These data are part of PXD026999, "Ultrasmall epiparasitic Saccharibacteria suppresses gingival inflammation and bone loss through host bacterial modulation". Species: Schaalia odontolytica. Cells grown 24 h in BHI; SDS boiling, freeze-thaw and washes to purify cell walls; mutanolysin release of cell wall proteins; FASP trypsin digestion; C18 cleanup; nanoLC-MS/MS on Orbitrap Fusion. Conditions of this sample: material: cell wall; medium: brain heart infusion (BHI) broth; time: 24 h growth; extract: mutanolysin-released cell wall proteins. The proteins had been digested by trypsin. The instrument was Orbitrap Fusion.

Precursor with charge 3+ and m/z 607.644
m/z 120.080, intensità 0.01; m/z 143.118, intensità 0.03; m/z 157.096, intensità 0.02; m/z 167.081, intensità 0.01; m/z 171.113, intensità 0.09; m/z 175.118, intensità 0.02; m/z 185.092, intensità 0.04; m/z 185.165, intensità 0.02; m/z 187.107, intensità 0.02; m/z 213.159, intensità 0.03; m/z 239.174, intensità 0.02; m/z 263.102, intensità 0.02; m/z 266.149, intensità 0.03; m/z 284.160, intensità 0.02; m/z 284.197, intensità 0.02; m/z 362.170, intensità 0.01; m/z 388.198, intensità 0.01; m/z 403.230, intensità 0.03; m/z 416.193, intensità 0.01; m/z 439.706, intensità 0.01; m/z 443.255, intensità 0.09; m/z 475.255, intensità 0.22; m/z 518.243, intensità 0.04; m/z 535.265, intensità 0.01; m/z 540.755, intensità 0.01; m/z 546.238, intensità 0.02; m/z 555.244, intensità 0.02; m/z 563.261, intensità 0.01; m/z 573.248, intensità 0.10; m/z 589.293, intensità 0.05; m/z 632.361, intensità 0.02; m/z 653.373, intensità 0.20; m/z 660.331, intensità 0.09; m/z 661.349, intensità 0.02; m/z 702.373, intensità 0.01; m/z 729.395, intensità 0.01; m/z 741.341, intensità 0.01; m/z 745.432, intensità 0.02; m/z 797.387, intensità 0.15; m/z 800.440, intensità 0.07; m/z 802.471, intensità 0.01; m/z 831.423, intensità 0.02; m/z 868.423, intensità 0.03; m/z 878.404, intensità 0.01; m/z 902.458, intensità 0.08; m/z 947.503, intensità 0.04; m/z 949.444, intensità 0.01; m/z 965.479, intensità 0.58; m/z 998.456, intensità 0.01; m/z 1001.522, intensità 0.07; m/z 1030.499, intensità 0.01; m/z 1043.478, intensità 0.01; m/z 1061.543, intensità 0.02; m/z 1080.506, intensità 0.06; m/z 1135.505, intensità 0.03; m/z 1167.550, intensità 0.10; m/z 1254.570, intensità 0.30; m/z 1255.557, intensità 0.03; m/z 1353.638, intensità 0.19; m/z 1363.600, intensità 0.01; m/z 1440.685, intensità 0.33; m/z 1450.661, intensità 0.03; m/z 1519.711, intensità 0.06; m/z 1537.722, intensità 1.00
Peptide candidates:
* VAIPSVSSDPAHAADVER, 99%
Molecular formula: C77H125N23O28
Share of listed intensity explained: 63%
Measured neutral mass: 1819.910 Da
Termini: one end was not made by the enzyme
What each peak is:
m/z 143.118: a(2)
m/z 157.096: int. PS-CO
m/z 167.081: int. PS-H2O
m/z 171.113: b(2)
m/z 175.118: y(1)
m/z 185.092: int. PS
m/z 187.107: int. SV
m/z 266.149: int. PSV-H2O
m/z 284.160: int. PSV
m/z 284.197: b(3)
m/z 403.230: y(3)
m/z 540.755: y(10)++
m/z 563.261: int. PAHAAD
m/z 573.248: int. PSVSSD
m/z 589.293: y(5)
m/z 660.331: y(6)
m/z 797.387: y(7)
m/z 868.423: y(8)
m/z 965.479: y(9)
m/z 1080.506: y(10)
m/z 1254.570: y(12)
m/z 1353.638: y(13)
m/z 1519.711: y(15)-H2O
m/z 1537.722: y(15)